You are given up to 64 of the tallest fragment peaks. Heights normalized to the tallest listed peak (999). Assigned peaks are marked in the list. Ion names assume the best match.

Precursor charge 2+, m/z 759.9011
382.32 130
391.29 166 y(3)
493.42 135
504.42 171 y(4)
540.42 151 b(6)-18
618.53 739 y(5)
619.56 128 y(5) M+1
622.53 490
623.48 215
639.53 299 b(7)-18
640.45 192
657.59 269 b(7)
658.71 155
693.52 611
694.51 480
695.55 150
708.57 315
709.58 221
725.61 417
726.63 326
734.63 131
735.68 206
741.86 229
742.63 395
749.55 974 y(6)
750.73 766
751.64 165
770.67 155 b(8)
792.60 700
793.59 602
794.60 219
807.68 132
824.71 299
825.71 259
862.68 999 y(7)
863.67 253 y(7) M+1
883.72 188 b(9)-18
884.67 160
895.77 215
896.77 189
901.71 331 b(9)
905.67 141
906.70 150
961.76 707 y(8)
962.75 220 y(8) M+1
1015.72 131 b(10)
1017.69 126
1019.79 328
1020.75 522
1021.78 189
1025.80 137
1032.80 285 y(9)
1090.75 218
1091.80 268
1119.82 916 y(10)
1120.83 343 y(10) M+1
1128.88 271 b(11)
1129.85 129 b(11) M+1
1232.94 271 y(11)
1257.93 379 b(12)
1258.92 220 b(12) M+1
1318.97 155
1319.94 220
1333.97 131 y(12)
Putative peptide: NATISAVLMNLESR
Conf.: 0.99
Modifications: none | Molecular formula: C63H111N19O22S | Explained intensity: 45% | Bonds covered: 11 of 13

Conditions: Source organism: Selaginella moellendorffii. Sample details: run type: fraction series; material: green tissue; extract: native protein extract, size exclusion chromatography; fraction: SEC fraction 04. Proteins were cut into peptides with trypsin. These spectra were measured on Orbitrap Fusion Lumos. Expect fragment mass errors of up to 0.5 m/z.